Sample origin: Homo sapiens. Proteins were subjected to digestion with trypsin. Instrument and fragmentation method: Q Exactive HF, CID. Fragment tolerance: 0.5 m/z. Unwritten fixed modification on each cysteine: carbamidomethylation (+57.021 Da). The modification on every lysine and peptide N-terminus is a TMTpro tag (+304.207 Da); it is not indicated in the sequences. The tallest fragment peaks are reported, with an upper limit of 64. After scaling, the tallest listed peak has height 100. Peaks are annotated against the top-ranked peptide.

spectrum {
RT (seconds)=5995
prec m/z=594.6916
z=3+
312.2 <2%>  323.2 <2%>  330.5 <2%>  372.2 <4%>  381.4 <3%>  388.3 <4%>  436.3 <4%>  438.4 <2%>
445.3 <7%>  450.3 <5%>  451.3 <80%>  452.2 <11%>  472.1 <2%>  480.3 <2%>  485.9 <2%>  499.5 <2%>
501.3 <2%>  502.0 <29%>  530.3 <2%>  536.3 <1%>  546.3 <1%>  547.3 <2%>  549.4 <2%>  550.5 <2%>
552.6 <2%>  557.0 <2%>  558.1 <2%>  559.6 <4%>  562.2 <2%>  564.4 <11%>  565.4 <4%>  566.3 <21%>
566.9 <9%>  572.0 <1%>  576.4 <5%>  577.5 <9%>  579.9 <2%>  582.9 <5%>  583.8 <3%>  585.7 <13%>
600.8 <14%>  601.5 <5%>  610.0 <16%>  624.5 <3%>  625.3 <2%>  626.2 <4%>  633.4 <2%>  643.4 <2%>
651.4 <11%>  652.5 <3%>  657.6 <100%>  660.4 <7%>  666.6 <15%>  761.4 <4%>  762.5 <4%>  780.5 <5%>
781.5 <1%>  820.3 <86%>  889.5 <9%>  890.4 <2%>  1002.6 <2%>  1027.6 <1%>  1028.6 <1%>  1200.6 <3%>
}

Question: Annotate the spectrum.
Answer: b9-H2O++ 657.6, y1+ 451.3, b6++ 502.0, b7++ 566.3, b8++ 610.0, b9++ 666.6, b8-H2O++ 600.8, y2+ 564.4, y3+ 651.4, y1+ 13C 452.2, b5+ 889.5, b5++ 445.3, b3+ 660.4, y4+ 780.5, b5-H2O++ 436.3, y4-H2O+ 762.5, b4+ 761.4, y2+ 13C 565.4, y3+ 13C 652.5, b8-H2O+ 1200.6, b5+ 13C 890.4, b6+ 1002.6, y4+ 13C 781.5

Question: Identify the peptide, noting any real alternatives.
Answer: NQITQLESLK 0.99

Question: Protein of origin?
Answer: Centrosomal protein of 55 kDa (CEP55, Q53EZ4), residues 389 to 398.

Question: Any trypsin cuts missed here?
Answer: No, none.

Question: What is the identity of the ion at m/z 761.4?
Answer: What appears at m/z 761.4 is b4+, namely the first 4 residues (NQIT), charge 1+.